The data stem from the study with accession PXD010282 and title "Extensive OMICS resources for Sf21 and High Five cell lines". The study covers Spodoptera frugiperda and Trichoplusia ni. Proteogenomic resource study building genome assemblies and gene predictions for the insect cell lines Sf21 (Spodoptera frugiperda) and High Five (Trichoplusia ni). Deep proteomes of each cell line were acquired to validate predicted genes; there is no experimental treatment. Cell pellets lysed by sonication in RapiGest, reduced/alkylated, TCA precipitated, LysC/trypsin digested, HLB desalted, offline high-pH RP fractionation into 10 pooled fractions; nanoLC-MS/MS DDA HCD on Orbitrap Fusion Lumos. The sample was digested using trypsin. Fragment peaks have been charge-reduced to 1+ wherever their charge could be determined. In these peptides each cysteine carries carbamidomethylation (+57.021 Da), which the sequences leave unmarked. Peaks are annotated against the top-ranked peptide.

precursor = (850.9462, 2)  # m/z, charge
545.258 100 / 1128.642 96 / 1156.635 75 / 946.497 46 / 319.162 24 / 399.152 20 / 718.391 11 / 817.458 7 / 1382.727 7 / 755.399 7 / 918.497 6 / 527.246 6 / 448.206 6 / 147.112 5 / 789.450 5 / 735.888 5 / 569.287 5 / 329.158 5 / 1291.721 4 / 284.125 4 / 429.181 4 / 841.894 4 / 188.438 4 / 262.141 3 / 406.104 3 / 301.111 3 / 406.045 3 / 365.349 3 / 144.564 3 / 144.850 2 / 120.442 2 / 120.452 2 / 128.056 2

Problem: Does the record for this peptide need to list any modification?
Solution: No, nothing to report.

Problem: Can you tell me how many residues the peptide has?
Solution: Residues: 15.

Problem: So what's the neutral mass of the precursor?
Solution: Taking the proton mass 1.00728 off the m/z and then multiplying by 2 gives 1699.878 Da.

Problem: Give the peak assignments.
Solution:
y1: 147.112
y2: 262.141
y3: 319.162
y4: 448.206
y5: 545.258
y7: 755.399
b3: 329.158
b6: 718.391
b7: 817.458
b8: 946.497
b10: 1156.635
b12: 1382.727
y5-H2O: 527.246
a10: 1128.642
internal-PEG: 284.125
internal-PEGD: 399.152

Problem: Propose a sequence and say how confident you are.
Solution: RGDYILVEPIPEGDK - confident

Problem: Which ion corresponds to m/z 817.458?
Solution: The identity of the m/z 817.458 peak is b7: the first 7 residues (RGDYILV), charge 1+.

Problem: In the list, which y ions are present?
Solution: y1, y2, y3, y4, y5 and y7.

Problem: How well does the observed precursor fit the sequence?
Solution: The theoretical m/z is 850.9463, which gives an error of -0.1 ppm.

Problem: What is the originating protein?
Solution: Probable RNA-binding protein EIF1AD (LOC113491798, A0A7E5V917, Trichoplusia ni), residues 66 to 80.